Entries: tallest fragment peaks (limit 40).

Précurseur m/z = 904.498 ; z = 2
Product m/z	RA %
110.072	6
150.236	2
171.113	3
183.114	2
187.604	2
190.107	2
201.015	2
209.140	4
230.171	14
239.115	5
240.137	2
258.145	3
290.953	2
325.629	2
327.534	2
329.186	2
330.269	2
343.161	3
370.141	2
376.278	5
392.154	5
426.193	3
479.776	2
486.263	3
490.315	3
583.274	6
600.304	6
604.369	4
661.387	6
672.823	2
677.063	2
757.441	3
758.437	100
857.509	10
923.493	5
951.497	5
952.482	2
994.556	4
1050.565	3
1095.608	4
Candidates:
- IGSLDNITHVPGGGNK[TMT6plex] (confident)
Modifications: a TMT 6/10/11-plex tag on K16 | Elemental formula: C75[13C]4H131N22[15N]O25 | Calculated mass: 1806.9791 Da | Bond coverage: 12 of 15 | Source protein: Microtubule-associated protein tau (Mapt, P10637) | Protein positions: 646-661 | Species: Mus musculus | Observed mass: 1806.981 Da
Fragment matches:
* 376.278 = y1
* 490.315 = y2
* 604.369 = y4
* 661.387 = y5
* 758.437 = y6
* 857.509 = y7
* 994.556 = y8
* 1095.608 = y9
* 171.113 = b2
* 258.145 = b3
* 486.263 = b5
* 600.304 = b6
* 951.497 = b9
* 1050.565 = b10
* 240.137 = b3-H2O
* 583.274 = b6-NH3
* 923.493 = a9
* 239.115 = int TH
* 329.186 = int NIT
* 343.161 = int LDN
* 110.072 = immonium H
* 230.171 = cleaved tag

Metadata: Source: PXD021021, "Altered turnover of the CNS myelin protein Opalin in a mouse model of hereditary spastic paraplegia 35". The biological source of the sample is Mus musculus. Recorded for this sample: material: brain myelin; mixed conditions: wild type and FA2H knockout at 6, 13 and 17 months. The sample was digested using trypsin. Recorded on LTQ Orbitrap Velos. Where isotope peaks gave a fragment's charge, it was converted to its singly charged m/z.